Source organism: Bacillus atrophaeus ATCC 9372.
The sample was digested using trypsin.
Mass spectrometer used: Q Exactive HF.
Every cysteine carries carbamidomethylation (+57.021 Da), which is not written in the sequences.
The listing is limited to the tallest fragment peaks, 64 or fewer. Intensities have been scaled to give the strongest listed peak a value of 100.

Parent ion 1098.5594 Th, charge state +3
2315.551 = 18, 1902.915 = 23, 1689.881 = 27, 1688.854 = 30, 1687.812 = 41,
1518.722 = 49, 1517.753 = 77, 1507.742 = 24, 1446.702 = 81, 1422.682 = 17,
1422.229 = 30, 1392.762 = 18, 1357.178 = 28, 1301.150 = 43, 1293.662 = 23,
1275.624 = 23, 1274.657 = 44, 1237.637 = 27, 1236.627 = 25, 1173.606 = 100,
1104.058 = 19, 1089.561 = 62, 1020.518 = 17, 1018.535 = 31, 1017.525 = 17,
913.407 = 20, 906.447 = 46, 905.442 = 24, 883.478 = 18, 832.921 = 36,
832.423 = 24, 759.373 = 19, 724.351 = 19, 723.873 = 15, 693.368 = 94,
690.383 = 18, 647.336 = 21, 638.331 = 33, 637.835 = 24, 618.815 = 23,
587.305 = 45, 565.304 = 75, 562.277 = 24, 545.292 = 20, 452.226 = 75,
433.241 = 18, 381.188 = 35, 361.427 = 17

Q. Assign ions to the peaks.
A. 381.188 b4, 433.241 y4, 452.226 b5, 545.292 b11 2+, 562.277 y5, 565.304 b6, 587.305 y11 2+, 618.815 b12 2+, 637.835 y12 2+, 638.331 b13-H2O 2+, 647.336 b13 2+, 690.383 y6, 693.368 b7, 759.373 y15 2+, 832.423 b17 2+, 832.921 b17 2+ M+1, 905.442 b9, 906.447 y8, 1018.535 b10, 1020.518 y21-H2O 2+, 1089.561 b11, 1173.606 y11, 1236.627 b12, 1237.637 b12 M+1, 1274.657 y12, 1275.624 b13-H2O, 1293.662 b13, 1301.150 y26 2+, 1422.229 b29-H2O 2+, 1422.682 b29-NH3 2+, 1446.702 y14, 1507.742 b15, 1517.753 y15

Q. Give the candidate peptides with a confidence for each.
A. TAAHAIQPDIAFGVDVGIAGDTPGISEKEAQSK [99%]

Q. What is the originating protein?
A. YsdC (BATR1942_12190, A0ABN3ZCD1), residues 223 to 255.

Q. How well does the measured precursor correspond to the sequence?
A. Compared with the calculated m/z (1098.5598), the error amounts to -0.4 ppm.

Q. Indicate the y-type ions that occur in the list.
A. y4, y5, y6, y8, y11, y12, y14, y15 and y26.